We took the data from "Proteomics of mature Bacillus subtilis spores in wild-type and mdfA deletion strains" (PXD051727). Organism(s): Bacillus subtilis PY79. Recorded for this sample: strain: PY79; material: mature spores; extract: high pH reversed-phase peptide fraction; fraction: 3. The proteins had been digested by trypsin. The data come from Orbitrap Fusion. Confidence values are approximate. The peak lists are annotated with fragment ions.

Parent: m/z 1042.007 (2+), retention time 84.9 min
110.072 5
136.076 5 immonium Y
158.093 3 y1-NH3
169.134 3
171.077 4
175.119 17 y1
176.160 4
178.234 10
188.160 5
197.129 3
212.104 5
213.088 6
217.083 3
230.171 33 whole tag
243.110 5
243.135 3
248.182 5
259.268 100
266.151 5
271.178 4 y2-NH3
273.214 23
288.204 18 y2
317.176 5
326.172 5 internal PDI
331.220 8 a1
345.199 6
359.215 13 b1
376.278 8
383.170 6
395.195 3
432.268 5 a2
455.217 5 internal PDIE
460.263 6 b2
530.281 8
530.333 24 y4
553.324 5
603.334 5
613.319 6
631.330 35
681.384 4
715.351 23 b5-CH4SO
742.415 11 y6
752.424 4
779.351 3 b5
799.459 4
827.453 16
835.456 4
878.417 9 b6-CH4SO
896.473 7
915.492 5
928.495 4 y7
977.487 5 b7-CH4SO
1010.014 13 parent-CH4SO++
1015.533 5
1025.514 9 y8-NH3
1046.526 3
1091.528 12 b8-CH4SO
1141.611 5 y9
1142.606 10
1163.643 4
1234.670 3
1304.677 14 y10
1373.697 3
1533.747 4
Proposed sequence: [+229.1629]-ETM[+15.9949]GDYVNWPDIEIR [secure]
PTMs: a TMT 6/10/11-plex tag on the N-terminus and oxidation on M3; Calculated monoisotopic mass: 2081.9931 Da; Matched intensity: 42%; Bonds covered: 9 of 14; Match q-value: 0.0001; Residues whose order the peaks leave open: M3-D5, V7-N8, P10-D11, I12-E13